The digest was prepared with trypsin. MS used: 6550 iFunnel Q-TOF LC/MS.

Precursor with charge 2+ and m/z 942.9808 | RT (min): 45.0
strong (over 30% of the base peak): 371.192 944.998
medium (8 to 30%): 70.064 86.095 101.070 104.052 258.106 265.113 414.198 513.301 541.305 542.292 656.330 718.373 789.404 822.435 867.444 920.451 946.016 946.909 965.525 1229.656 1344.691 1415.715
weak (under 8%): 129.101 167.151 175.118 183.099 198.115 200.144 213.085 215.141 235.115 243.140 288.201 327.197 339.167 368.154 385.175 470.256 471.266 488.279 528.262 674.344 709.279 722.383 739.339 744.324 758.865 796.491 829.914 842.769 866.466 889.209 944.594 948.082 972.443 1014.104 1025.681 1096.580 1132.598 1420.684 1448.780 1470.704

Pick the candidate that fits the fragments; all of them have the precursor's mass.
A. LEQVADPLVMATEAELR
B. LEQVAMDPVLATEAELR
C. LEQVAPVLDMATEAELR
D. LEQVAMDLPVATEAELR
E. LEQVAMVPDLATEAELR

Option A: LEQVADPLVMATEAELR.

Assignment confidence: confident, 99%
Peak assignments:
175.118  y(1)
288.201  y(2)
488.279  y(4)
718.373  y(6)
789.404  y(7)
920.451  y(8)
1132.598  y(10)
1229.656  y(11)
1344.691  y(12)
1415.715  y(13)
371.192  b(3)
470.256  b(4)
541.305  b(5)
656.330  b(6)
866.466  b(8)
965.525  b(9)
1096.580  b(10)
215.141  a(2)
513.301  a(5)
414.198  int(QVAD)
70.064  imm. P
86.095  imm. L/I
101.070  imm. Q
104.052  imm. M